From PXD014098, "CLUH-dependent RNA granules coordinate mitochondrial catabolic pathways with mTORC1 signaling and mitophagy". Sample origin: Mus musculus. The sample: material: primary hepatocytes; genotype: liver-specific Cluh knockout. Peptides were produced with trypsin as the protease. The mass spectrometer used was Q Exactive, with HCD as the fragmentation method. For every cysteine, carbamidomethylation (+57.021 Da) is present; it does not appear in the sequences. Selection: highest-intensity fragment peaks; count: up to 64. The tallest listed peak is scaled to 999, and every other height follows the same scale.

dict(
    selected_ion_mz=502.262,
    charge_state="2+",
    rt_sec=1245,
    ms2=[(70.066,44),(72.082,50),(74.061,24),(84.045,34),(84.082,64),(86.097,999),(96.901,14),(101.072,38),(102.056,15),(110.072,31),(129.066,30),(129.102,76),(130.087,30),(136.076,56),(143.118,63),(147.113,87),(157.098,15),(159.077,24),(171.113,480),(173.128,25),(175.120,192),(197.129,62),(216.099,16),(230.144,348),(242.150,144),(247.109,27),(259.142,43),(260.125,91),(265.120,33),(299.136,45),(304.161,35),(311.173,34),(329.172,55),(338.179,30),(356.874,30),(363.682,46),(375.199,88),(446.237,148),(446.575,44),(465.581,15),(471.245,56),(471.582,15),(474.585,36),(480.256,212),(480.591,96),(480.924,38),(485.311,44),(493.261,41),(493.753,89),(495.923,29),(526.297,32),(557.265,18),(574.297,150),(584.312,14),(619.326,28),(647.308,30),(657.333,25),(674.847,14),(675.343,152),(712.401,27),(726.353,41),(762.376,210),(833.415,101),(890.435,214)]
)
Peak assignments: imm E-H2O at 84.045 | imm K-NH3 at 84.082 | imm L/I at 86.097 | internal GA-CO at 101.072 | imm E at 102.056 | internal GA at 129.066 | a2 at 143.118 | internal AS at 159.077 | b2 at 171.113 | y1 at 175.120 | internal GAS at 216.099 | b3 at 242.150 | y2 at 304.161 | b4-H2O at 311.173 | y5-H2O++ at 329.172 | y5++ at 338.179 | prec-H2O++ at 493.261 | prec-NH3++ at 493.753 | y5-H2O at 657.333 | y5 at 675.343 | y6 at 762.376 | y7 at 833.415 | y8 at 890.435
Match: LGASEKNER, probability 99%
PTMs: none; Chemical formula: C40H70N14O16; Monoisotopic mass: 1002.5094 Da; Organism: Mus musculus; Neutral mass: 1002.509 Da